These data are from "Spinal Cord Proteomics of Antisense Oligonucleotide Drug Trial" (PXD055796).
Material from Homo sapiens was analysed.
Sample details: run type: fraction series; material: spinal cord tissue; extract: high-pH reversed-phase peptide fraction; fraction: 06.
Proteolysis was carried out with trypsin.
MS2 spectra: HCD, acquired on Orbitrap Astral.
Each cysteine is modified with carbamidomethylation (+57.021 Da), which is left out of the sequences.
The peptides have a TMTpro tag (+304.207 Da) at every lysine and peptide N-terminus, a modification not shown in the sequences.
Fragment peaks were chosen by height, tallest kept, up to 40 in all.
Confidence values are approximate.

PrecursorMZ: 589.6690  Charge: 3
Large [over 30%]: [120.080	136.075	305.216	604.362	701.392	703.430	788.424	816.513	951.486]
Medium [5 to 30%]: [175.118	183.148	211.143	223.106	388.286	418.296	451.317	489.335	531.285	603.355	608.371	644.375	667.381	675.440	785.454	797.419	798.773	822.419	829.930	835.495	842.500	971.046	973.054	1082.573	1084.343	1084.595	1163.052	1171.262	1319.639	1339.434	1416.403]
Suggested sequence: LADVLYSGLENIR (confidence 99%)
Modifications: only the fixed ones; Backbone bonds with an ion: 10 of 12; Protein: Laminin subunit alpha-1 (LAMA1, P25391); Precursor neutral mass: 1765.985 Da; Stretches of unproven order: E10-I12
Peak identities:
- 136.075: imm. Y
- 175.118: y1
- 305.216: cleaved tag
- 418.296: b1
- 489.335: b2
- 531.285: y4
- 604.362: b3
- 644.375: y5
- 701.392: y6
- 703.430: b4
- 788.424: y7
- 816.513: b5
- 951.486: y8